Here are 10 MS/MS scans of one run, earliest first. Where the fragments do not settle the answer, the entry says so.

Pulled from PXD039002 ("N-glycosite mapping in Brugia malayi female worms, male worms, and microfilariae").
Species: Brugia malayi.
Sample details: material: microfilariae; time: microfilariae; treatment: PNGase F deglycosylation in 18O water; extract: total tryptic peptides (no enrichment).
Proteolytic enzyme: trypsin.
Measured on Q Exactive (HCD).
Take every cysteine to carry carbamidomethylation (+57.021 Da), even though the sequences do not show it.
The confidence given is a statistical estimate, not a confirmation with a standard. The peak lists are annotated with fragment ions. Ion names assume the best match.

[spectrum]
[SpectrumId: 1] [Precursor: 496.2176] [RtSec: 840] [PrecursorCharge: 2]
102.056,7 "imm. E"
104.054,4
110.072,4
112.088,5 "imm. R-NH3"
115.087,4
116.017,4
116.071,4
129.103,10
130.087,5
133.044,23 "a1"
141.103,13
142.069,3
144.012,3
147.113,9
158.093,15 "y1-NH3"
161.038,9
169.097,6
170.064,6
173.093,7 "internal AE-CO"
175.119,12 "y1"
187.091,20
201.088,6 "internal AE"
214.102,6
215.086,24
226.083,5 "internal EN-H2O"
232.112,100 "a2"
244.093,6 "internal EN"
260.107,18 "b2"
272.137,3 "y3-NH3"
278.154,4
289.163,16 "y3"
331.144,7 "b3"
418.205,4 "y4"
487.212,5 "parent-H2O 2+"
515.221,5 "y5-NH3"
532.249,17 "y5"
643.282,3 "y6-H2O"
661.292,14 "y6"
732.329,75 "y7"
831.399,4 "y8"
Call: CVAENEGGR
Estimated confidence: 0.99
Formula: C37H62N14O16S
Precursor mass error: +1.8 ppm
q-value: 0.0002
Protein: Uncharacterized protein (Bma-dig-1, A0A4E9F4E4)
Location: 1568-1576
Order not shown by the fragments: none

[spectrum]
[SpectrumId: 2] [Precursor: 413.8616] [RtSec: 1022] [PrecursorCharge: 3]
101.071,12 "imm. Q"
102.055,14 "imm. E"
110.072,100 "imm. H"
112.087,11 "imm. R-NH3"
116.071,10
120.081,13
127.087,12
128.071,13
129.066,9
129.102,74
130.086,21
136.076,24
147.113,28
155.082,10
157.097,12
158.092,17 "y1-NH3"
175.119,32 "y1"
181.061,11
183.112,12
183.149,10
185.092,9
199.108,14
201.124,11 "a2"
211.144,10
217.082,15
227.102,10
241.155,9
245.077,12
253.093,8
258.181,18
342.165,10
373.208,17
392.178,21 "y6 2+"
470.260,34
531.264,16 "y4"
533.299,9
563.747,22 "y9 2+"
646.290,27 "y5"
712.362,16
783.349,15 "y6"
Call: IDEVHDNQNR
Estimated confidence: 0.99
Formula: C49H78N18O20
Precursor mass error: -0.8 ppm
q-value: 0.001
Protein: Bm12863 (bma-hrpk-1.1, A0A0I9R3F8)
Location: 132-141
Order not shown by the fragments: D2-V4, N7-N9

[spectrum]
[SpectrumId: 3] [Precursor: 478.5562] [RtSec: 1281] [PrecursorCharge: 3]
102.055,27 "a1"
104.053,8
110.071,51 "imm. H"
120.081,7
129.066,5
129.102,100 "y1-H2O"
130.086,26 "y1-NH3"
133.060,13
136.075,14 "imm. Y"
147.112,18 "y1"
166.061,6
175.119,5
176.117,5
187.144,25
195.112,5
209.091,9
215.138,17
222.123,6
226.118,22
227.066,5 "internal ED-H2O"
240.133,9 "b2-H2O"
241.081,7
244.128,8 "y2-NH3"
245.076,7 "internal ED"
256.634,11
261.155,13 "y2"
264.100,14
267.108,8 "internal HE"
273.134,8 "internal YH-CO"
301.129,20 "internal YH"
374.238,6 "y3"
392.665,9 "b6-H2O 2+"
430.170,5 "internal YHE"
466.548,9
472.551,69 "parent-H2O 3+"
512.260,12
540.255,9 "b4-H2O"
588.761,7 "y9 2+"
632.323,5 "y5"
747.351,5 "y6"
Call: EKYHEDEELNK
Estimated confidence: 0.99
Formula: C61H92N16O24
Precursor mass error: -0.2 ppm
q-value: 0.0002
Protein: Heat shock protein 90 (bma-hsp-90, A0A0H5S7Y7)
Location: 264-274
Order not shown by the fragments: E1-K2, Y3-E5

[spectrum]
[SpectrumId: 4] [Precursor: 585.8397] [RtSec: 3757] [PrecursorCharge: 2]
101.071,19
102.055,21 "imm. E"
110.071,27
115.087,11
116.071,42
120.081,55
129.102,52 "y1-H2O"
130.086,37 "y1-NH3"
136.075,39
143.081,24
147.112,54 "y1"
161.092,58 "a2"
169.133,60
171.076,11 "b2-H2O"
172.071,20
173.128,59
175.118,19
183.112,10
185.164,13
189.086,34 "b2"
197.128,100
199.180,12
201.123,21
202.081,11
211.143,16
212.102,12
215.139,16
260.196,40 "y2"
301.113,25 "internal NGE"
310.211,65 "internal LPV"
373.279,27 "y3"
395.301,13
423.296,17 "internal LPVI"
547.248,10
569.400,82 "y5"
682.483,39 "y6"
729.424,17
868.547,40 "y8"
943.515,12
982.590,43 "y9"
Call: TSNGELPVILK
Estimated confidence: 0.99
Formula: C52H91N13O17
Precursor mass error: -0.6 ppm
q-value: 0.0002
Order not shown by the fragments: T1-S2, G4-E5, P7-V8

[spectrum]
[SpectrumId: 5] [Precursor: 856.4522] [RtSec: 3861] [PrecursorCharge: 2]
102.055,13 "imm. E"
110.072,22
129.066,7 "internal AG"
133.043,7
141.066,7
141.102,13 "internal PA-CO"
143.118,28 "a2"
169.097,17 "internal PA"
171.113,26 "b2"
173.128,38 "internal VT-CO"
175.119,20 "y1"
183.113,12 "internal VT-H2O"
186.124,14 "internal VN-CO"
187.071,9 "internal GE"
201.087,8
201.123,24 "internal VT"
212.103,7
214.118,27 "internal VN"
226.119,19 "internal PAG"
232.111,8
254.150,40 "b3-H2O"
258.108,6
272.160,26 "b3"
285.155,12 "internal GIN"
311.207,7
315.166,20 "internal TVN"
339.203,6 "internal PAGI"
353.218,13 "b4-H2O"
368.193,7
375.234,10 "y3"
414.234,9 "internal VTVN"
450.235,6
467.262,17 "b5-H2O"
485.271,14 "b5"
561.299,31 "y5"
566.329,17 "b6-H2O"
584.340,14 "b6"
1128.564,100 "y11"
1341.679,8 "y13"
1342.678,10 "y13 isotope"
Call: AVTVNVPAGINDGETVR
Estimated confidence: 0.99
Formula: C72H122N22O26
Precursor mass error: -0.1 ppm
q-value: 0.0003
Protein: BMA-DNJ-10, isoform g (Bma-dnj-10, A0A1I9G4K9)
Location: 296-312
Order not shown by the fragments: A1-V2, P7-D12, G13-E14, T15-V16

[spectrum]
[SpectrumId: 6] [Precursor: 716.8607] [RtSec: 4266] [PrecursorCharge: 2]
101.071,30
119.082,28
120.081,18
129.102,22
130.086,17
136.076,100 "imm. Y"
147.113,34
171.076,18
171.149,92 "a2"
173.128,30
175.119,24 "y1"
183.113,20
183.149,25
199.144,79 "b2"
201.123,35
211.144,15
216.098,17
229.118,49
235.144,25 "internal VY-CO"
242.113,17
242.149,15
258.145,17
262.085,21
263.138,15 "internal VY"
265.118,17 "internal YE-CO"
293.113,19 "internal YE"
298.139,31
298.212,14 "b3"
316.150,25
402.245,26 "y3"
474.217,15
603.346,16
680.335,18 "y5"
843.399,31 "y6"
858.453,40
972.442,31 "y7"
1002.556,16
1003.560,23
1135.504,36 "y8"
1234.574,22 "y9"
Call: VVVYEYYDNLR
Estimated confidence: 0.99
Formula: C67H97N15O20
Precursor mass error: +2.4 ppm
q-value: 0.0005
Protein: BMA-NPP-18 (bma-npp-18, A0A0J9YB15)
Location: 212-222
Order not shown by the fragments: Y7-D8, N9-L10

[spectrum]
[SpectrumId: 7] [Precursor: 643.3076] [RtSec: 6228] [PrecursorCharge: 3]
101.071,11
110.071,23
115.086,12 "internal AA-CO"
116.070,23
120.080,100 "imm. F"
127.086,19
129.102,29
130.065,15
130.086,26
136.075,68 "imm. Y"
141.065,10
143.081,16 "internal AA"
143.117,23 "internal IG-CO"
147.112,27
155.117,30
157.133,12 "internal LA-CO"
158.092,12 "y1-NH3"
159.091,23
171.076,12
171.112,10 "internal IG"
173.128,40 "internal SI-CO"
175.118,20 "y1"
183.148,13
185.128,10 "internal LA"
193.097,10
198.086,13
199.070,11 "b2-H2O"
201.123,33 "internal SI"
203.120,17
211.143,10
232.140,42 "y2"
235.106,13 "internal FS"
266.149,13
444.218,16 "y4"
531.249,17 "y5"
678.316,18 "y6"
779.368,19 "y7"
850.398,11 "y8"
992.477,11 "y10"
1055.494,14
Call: [Acetyl]-SSIGTGYDLAAATFSPDGR
Estimated confidence: 0.90
Formula: C83H126N22O31
Precursor mass error: +2.6 ppm
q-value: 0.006
Protein: BMA-PAS-7 (Bma-pas-7, A0A0I9N568)
Location: 2-20
Order not shown by the fragments: S1-L9, P16-D17

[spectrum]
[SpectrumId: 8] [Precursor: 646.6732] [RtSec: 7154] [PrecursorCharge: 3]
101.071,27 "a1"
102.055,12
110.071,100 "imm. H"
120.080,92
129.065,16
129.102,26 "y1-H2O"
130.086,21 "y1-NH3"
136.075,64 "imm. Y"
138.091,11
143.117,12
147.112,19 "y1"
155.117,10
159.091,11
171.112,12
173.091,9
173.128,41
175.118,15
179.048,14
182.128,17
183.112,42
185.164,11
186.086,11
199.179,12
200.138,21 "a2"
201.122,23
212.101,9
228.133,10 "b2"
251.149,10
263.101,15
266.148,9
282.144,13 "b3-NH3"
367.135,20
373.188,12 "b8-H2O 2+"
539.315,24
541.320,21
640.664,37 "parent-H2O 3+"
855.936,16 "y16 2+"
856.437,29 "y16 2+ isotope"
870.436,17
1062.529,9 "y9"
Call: QVAGQAAHLYGQVVHTMK
Estimated confidence: 0.60

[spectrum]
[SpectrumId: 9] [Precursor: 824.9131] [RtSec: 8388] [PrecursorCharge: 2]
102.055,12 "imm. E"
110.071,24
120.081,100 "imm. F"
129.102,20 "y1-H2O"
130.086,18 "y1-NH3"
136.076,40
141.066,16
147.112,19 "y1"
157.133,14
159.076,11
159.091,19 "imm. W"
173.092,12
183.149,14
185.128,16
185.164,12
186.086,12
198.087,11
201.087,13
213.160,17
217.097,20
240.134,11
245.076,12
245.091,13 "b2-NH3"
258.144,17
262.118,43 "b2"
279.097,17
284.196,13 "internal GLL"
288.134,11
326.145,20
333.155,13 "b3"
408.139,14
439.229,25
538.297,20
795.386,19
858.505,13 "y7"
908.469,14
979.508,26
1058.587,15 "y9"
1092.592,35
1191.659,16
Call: FNAEEAEGLLEWIK
Estimated confidence: 0.90
Formula: C76H113N17O24
Precursor mass error: -1.7 ppm
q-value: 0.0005
Protein: Calponin-homology (CH) domain-containing protein (Bma-cpn-3, A0A4E9FIT2)
Location: 22-35
Order not shown by the fragments: F1-N2, A6-E7, G8-I13
Probable second peptide in the scan: GTGGALVLAIYDEIQK/2 at m/z 824.45, with b2 159.076, y6 795.386, y7 908.469, y8 979.508, y9 1092.592, y10 1191.659

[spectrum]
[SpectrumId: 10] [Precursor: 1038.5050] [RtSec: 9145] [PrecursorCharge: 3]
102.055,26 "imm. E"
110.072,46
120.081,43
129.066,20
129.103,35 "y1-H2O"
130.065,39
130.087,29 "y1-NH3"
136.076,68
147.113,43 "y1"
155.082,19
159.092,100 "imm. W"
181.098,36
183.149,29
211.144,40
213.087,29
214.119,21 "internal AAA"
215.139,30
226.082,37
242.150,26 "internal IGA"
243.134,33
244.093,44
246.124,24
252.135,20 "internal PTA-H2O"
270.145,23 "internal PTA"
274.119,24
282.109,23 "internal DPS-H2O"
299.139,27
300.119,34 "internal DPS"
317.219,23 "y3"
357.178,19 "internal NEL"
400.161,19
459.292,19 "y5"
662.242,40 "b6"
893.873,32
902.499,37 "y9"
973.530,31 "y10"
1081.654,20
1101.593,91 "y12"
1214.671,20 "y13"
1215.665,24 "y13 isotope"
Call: GDSWTDPSDPTAIAENELIGAANSIEAAAVK
Estimated confidence: 0.90
Formula: C133H209N35O51
Precursor mass error: +3.1 ppm
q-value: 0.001
Order not shown by the fragments: G1-D6, P7-L18, G20-A21, N23-E26, A29-V30